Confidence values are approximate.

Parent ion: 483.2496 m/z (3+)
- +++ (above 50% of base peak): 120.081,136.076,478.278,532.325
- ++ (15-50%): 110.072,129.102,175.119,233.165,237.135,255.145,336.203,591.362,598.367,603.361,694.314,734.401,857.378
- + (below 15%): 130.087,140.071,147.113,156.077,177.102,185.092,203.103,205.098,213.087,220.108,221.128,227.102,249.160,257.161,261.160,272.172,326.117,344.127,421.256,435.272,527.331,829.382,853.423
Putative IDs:
#1 VHVN[Deamidated]GGEYIGFVR, 90%
Chemical formula: C66H98N18O19
Monoisotopic mass: 1446.7256 Da
Precursor mass error: +1.0 ppm
Share of listed intensity explained: 54%
Protein: ER membrane protein complex subunit 7 homolog (LOC118266496, A0A2H1VV04)
Position in protein: 56-68
Measured neutral mass: 1446.727 Da
Order not fixed by the main ion series: V1-H2, N4-E7, F11-V12
Explained peaks:
* 110.07 = imm H
* 120.08 = imm F
* 136.08 = imm Y
* 175.12 = y1
* 177.10 = internal-GF-CO
* 205.10 = internal-GF
* 237.14 = b2
* 257.16 = y2-NH3
* 336.20 = b3
* 421.26 = y3
* 478.28 = y4
* 591.36 = y5
* 694.31 = b7
* 829.38 = a8
* 857.38 = b8

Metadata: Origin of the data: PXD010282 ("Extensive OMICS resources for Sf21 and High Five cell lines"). Species listed for the study: Spodoptera frugiperda and Trichoplusia ni. Sample details: strain: Sf21; material: cells; extract: tryptic peptides, high pH reversed-phase prefractionated; method: MaxQuant Andromeda peak list, HCD FTMS. For digestion, trypsin was used. Where isotope peaks gave a fragment's charge, it was converted to its singly charged m/z.